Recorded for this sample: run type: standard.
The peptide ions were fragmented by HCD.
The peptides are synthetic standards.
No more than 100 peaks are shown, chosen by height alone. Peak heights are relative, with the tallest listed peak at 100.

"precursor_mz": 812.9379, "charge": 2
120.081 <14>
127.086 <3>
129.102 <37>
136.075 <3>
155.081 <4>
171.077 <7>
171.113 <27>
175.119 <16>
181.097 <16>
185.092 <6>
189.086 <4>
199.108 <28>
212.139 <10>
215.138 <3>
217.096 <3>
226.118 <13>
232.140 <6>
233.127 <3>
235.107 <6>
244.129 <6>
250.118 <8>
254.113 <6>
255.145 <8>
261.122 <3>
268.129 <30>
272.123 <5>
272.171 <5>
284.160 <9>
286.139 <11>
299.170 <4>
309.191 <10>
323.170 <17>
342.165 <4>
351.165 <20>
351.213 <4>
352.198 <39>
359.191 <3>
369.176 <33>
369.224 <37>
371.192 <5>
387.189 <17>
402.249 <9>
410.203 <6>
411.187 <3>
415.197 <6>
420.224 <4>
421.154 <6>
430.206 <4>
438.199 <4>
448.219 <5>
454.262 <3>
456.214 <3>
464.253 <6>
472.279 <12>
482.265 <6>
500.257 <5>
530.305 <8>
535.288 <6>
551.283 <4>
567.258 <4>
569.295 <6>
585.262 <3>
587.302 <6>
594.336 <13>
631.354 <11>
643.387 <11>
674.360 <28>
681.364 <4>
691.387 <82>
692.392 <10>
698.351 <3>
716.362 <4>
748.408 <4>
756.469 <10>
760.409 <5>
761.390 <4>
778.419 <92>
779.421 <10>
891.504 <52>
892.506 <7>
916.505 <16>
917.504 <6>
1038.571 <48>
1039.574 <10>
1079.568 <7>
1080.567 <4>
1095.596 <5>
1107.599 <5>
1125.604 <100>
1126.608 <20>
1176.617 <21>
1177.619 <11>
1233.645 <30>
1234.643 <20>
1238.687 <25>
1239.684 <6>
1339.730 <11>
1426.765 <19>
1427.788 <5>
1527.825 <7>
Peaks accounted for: y1 +R = 175.119 | y2 +P = 272.171 | y3 +P = 369.224 | y5 +PQ = 594.336 | y6 +P = 691.387 | y7 +S = 778.419 | y8 +I = 891.504 | y9 +F = 1038.571 | y10 +S = 1125.604 | y11 +L = 1238.687 | y12 +T = 1339.730 | y13 +S = 1426.765 | y14 +T = 1527.825 | b2 +PT = 199.108 | b3 +S = 286.139 | b4 +T = 387.189 | b6 +LS = 587.302 | y2-17 = 255.145 | y3-18 = 351.213 | y3-17 = 352.198 | y6-17 = 674.360 | y7-18 = 760.409 | y7-17 = 761.390 | y10-18 = 1107.599 | b2-18 = 181.097 | b3-18 = 268.129 | b4-18 = 369.176 | b5-18 = 482.265 | b6-18 = 569.295 | b7-18 = 716.362 | a2 = 171.113 | a4 = 359.191 | internal TS-18 = 171.077 | internal SP = 185.092 | internal TS = 189.086 | internal TL = 215.138 | internal SF-18 = 217.096 | internal PQ = 226.118 | internal SF = 235.107 | internal PPQ = 323.170 | internal SPPQ = 410.203 | internal PPQP = 420.224 | imm F = 120.081 | y6 iso1 = 692.392 | y7 iso1 = 779.421 | y8 iso1 = 892.506 | y9 iso1 = 1039.574 | y10 iso1 = 1126.608 | y11 iso1 = 1239.684
Candidate: PTSTLSFISPPQPPR, 99%
Modifications: none; Calculated monoisotopic mass: 1623.8621 Da; Matched intensity: 70%; Bond coverage: 13 of 14; Order not shown by the fragments: P11-Q12